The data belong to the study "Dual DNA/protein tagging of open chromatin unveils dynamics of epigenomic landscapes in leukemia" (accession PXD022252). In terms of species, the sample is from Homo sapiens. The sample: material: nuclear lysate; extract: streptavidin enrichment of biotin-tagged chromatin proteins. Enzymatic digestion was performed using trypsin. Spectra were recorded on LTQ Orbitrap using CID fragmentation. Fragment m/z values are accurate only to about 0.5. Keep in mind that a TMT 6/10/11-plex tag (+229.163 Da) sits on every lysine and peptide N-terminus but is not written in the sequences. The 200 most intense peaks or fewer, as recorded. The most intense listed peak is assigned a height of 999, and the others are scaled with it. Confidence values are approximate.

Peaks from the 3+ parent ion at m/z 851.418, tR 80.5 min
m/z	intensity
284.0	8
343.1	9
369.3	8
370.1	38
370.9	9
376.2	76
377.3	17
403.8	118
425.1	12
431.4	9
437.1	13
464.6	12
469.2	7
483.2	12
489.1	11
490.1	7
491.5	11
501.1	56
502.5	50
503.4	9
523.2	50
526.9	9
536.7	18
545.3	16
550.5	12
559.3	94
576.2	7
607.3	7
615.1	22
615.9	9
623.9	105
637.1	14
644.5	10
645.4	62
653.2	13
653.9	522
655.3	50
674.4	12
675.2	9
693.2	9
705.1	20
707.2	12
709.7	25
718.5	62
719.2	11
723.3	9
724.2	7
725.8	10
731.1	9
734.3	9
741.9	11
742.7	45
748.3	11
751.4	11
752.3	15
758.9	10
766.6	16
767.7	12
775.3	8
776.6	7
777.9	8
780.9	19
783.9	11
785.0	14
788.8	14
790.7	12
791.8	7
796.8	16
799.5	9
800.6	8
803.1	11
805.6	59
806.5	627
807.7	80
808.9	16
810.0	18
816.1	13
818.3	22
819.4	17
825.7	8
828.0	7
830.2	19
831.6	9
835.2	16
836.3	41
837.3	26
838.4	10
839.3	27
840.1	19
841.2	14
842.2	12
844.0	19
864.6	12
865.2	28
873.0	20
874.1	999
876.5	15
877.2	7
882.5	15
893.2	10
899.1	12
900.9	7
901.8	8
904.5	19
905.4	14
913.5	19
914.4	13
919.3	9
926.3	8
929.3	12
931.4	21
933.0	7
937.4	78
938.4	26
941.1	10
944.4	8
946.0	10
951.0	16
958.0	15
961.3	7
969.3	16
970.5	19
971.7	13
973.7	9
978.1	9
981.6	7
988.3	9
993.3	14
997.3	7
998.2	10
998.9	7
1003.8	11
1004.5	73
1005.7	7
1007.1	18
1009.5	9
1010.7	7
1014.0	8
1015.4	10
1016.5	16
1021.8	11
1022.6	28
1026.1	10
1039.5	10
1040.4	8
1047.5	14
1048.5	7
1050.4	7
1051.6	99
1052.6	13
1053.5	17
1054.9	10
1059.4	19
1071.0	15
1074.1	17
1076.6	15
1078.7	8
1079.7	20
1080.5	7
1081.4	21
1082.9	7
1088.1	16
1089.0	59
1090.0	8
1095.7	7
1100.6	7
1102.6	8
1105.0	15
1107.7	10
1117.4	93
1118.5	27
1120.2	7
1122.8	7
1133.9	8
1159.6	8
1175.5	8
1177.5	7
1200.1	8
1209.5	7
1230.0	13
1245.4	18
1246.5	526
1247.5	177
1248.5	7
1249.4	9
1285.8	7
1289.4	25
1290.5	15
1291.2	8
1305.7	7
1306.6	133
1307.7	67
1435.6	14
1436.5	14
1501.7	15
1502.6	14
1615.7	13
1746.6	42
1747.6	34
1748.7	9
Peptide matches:
1. GWNGDNMLEPSANMPWFK, probability 99%
PTMs: only the fixed ones
Chemical formula: C110[13C]8H172N26[15N]2O31S2
Calculated monoisotopic mass: 2551.2394 Da
Matched intensity: 62%
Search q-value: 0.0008
Measured neutral mass: 2551.232 Da
Cleavage: one end was not made by the enzyme
Residues whose order the peaks leave open: G1-M7, P10-A12, P15-W16
Matched peaks:
b14^2: 874.1
y4: 806.5
b9: 1246.5
y9^2: 653.9
b9+i: 1247.5
y9: 1306.6
y4^2: 403.8
b9^2: 623.9
y6: 1051.6
a3 or b8^2: 559.3
b8: 1117.4
y5: 937.4
y1: 376.2
b7: 1004.5
y9+i: 1307.7
y10^2: 718.5
b17^2: 1089.0
y2: 523.2
b14: 1746.6
b14+i: 1747.6
b8+i: 1118.5
y5+i: 938.4
y1+i: 377.3
y6+i: 1052.6
b7+i: 1005.7